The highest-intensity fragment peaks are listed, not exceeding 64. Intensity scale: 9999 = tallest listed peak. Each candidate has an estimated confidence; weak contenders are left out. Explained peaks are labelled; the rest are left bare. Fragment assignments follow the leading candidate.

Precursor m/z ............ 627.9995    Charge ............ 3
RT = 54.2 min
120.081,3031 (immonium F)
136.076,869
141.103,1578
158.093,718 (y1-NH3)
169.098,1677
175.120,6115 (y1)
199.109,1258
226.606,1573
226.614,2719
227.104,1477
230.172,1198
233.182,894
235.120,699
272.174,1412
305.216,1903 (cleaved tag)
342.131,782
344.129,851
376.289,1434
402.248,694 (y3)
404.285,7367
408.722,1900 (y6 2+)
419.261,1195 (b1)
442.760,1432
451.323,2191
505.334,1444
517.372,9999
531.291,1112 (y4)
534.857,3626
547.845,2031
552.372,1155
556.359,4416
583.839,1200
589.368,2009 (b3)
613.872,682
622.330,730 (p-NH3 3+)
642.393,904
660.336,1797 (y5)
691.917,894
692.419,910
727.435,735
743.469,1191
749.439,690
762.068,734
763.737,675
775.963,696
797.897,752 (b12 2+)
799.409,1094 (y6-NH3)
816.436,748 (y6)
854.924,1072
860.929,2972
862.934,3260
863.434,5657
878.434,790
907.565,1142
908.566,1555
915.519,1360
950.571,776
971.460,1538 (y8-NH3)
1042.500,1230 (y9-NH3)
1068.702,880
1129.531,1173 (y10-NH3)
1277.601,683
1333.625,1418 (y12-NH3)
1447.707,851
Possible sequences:
#1 [+304.2071]-NLGFSAGDREENIR, probability 0.99
Molecular formula: C73[13C]7H129N23[15N]2O27 | Theoretical neutral mass: 1880.9665 Da | Error: +5.4 ppm | Explained intensity: 26% | Bonds covered: 8 of 13 | Measured neutral mass: 1880.977 Da | Stretches of unproven order: L2-G3, F4-D8

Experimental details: Biological source: Mus musculus. The sample: run type: fraction series; material: neocortex; fraction: basic pH fraction 64. The sample was digested using trypsin. Mass spectrometer Orbitrap Exploris 480, fragmentation HCD.